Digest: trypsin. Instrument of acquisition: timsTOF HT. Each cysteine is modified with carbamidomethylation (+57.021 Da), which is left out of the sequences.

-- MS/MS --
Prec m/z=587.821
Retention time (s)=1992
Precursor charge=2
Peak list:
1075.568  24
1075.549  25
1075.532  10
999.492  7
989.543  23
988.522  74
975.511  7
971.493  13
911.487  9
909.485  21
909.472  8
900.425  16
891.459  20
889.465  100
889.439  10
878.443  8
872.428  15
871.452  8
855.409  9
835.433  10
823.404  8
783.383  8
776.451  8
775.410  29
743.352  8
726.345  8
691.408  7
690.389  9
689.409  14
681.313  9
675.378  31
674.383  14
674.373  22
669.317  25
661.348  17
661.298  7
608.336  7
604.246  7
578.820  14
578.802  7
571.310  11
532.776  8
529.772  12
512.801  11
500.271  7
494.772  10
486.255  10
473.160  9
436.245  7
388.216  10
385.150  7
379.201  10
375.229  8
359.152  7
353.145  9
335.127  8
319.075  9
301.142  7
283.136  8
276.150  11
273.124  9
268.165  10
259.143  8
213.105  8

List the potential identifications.
VSVNTGDIIEK [confident, 99%]

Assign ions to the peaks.
- 268.165: b3-H2O
- 379.201: y7-H2O++
- 388.216: y7++
- 486.255: y9-NH3++
- 494.772: y9++
- 529.772: y10-NH3++
- 578.820: precursor-H2O++
- 674.373: y6
- 775.410: y7
- 871.452: y8-H2O
- 872.428: y8-NH3
- 889.465: y8
- 971.493: y9-NH3
- 988.522: y9
- 1075.568: y10